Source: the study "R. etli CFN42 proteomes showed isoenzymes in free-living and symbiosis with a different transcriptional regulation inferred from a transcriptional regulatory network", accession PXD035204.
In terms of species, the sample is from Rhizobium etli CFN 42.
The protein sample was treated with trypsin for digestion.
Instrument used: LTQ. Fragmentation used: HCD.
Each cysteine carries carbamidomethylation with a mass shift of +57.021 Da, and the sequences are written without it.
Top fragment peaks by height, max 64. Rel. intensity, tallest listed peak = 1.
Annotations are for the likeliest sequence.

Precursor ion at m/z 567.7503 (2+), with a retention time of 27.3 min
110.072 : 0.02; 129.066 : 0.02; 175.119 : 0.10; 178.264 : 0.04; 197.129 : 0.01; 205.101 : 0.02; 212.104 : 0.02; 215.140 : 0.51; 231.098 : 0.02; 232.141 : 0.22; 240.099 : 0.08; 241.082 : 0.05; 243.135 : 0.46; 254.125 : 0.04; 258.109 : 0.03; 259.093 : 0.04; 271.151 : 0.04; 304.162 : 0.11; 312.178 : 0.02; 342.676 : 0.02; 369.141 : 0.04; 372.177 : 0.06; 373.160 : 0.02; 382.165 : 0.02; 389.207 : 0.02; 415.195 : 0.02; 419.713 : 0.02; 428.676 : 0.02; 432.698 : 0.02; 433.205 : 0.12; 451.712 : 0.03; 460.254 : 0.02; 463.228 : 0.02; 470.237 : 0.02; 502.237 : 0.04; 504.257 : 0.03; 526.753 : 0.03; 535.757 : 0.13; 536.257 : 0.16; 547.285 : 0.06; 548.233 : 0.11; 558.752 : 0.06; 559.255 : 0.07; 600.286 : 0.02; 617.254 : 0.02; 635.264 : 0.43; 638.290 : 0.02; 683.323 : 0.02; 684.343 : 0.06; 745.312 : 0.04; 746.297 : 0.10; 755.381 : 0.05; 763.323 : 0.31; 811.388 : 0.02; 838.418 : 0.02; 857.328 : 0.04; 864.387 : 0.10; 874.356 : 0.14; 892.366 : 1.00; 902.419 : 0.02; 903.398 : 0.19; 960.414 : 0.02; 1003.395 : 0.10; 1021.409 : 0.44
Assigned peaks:
175.12  y1 +R
304.16  y2 +E
433.21  y3 +E
548.23  y4 +D
635.26  y5 +S
763.32  y6 +Q
382.17  y6 2+
892.37  y7 +E
1021.41  y8 +E
243.14  b2 +IE
372.18  b3 +E
415.20  y3-H2O
617.25  y5-H2O
745.31  y6-H2O
746.30  y6-NH3
373.16  y6-H2O 2+
874.36  y7-H2O
1003.40  y8-H2O
215.14  a2
231.10  int. EE-CO
240.10  int. EQ-H2O
241.08  int. EE-H2O
258.11  int. EQ
259.09  int. EE
Interpretation: IEEQSDEER
ID confidence: almost certain
Formula: C44H71N13O22 | Precursor mass error: +2.1 ppm | Share of listed intensity explained: 70% | Backbone bonds with an ion: 8 of 8 | Precursor neutral mass: 1133.486 Da | Order taken from the database: none